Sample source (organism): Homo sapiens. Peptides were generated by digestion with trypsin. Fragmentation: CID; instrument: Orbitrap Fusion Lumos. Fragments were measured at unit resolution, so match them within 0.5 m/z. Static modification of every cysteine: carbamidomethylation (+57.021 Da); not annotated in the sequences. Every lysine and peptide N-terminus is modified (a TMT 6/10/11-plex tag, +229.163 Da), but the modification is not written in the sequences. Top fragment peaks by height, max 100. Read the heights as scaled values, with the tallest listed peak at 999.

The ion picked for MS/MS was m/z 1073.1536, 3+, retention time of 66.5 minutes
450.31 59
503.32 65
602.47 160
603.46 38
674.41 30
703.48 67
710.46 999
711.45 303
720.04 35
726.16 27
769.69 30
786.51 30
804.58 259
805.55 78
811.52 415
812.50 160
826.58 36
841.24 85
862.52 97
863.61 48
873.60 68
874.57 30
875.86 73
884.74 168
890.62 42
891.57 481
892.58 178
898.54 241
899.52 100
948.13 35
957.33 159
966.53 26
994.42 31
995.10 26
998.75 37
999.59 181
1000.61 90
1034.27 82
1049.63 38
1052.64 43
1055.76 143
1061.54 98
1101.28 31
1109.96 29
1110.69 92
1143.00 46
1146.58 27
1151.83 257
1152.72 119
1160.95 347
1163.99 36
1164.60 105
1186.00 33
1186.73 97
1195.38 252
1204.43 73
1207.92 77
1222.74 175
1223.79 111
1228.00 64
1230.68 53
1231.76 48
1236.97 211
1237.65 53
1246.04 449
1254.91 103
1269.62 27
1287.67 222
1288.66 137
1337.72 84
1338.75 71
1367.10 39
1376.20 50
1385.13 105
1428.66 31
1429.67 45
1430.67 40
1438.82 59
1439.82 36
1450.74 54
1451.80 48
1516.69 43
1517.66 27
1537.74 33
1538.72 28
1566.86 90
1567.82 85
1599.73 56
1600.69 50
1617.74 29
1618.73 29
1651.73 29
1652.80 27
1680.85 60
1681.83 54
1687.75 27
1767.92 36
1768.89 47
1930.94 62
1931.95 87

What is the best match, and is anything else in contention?
SADVTTSPYADTQNSYGCATSTPYSTSR
Chance of being right: 99%

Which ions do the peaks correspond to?
m/z 450.31: y_4
m/z 710.46: y_6
m/z 811.52: y_7
m/z 898.54: y_8
m/z 999.59: y_9
m/z 1230.68: y_11
m/z 1287.67: y_12
m/z 1450.74: y_13
m/z 1537.74: y_14
m/z 1651.73: y_15
m/z 826.58: y_15²⁺
m/z 890.62: y_16²⁺
m/z 998.75: y_18²⁺
m/z 1034.27: y_19²⁺
m/z 503.32: b_3
m/z 602.47: b_4
m/z 703.48: b_5
m/z 804.58: b_6
m/z 891.57: b_7
m/z 1222.74: b_10
m/z 1337.72: b_11
m/z 1438.82: b_12
m/z 1566.86: b_13
m/z 1680.85: b_14
m/z 841.24: b_14²⁺
m/z 1767.92: b_15
m/z 884.74: b_15²⁺
m/z 1930.94: b_16
m/z 1160.95: b_20²⁺
m/z 1254.91: b_22²⁺
m/z 1052.64: y_10-H2O
m/z 1269.62: y_12-H2O
m/z 786.51: b_6-H2O
m/z 873.60: b_7-H2O
m/z 957.33: b_16-H2O²⁺
m/z 1195.38: b_21-H2O²⁺
m/z 1246.04: b_22-H2O²⁺
m/z 1151.83: b_9 or b_20-H2O²⁺
m/z 603.46: b_4 iso1
m/z 711.45: y_6 iso1
m/z 805.55: b_6 iso1
m/z 812.50: y_7 iso1
m/z 874.57: b_7-H2O iso1
m/z 892.58: b_7 iso1
m/z 899.52: y_8 iso1
m/z 1000.61: y_9 iso1
m/z 1223.79: b_10 iso1
m/z 1231.76: y_11 iso1
m/z 1288.66: y_12 iso1
m/z 1338.75: b_11 iso1
m/z 1439.82: b_12 iso1
m/z 1451.80: y_13 iso1
m/z 1538.72: y_14 iso1
m/z 1567.82: b_13 iso1
m/z 1652.80: y_15 iso1
m/z 1681.83: b_14 iso1
m/z 1768.89: b_15 iso1
m/z 1931.95: b_16 iso1